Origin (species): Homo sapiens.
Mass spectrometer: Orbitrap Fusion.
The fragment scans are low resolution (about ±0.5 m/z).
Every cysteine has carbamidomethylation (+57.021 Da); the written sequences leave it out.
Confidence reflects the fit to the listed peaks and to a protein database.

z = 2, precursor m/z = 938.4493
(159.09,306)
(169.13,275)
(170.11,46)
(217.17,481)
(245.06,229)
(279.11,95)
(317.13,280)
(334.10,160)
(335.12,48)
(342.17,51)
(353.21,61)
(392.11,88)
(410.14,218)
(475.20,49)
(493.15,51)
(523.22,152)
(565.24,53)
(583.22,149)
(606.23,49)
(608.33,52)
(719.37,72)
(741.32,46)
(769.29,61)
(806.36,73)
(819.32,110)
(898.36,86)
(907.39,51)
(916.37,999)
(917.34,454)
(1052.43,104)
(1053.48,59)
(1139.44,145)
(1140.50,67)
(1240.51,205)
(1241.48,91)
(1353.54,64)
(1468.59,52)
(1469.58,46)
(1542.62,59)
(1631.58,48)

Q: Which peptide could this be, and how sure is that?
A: IMYDLTSK[+8.0142]PPGTTEWE - 0.99

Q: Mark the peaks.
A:
- 916.37: y8
- 217.17: a2
- 917.34: y8 isotope
- 159.09: imm. W
- 317.13: y2-NH3
- 245.06: b2
- 1240.51: y11
- 334.10: y2
- 523.22: b4
- 1139.44: y10
- 819.32: y7
- 1052.43: y9
- 1241.48: y11 isotope
- 898.36: y8-H2O
- 806.36: b7-H2O
- 719.37: b6-H2O
- 1140.50: y10 isotope
- 1353.54: y12
- 1053.48: y9 isotope
- 1542.62: b14
- 1468.59: y13
- 608.33: a5
- 606.23: b11++
- 1631.58: y14
- 1469.58: y13 isotope

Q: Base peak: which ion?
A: mz=916.37; ion=y8; description=the last 8 residues (PPGTTEWE), charge 1+

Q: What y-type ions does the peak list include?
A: y2, y7, y8, y9, y10, y11, y12, y13 and y14.

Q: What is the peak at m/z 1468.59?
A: The annotation at m/z 1468.59 is y13, which stands for the last 13 residues (DLTSKPPGTTEWE), charge 1+.

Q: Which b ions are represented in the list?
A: b2, b4, b11 and b14.